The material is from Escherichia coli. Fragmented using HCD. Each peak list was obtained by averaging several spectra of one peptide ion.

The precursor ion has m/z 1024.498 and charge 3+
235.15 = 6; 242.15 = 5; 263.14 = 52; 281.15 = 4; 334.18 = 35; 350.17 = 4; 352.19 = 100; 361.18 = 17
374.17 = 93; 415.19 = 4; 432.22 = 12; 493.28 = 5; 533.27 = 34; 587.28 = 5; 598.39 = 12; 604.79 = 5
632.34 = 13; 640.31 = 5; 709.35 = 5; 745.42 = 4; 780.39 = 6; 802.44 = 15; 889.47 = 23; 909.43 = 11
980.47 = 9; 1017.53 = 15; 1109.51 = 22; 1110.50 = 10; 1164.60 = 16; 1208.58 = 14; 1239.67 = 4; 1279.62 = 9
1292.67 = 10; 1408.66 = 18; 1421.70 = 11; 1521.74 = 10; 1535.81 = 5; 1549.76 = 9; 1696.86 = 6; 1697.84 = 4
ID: HEIISEAEAEVAEIQ(+0.98)EQFQSGLVTAGER
Confidence: 0.98
Molecular formula: C131H207N35O50
Calculated mass: 3070.4731 Da
Explained intensity: 47%
Bonds covered: 21 of 27
Protein match: DNA-directed RNA polymerase subunit beta' (rpoC, P0A8T7)
Residues: 651-678
Organism: Escherichia coli
Labelled peaks: 361.18 [y3], 432.22 [y4], 533.27 [y5], 632.34 [y6], 745.42 [y7], 802.44 [y8], 889.47 [y9], 1017.53 [y10], 1164.60 [y11], 1292.67 [y12], 1421.70 [y13], 493.28 [b4], 709.35 [b6], 780.39 [b7], 909.43 [b8], 980.47 [b9], 1109.51 [b10], 1208.58 [b11], 604.79 [b11++], 1279.62 [b12], 640.31 [b12++], 1408.66 [b13], 1521.74 [b14], 415.19 [y4-NH3], 1110.50 [b10 isotope]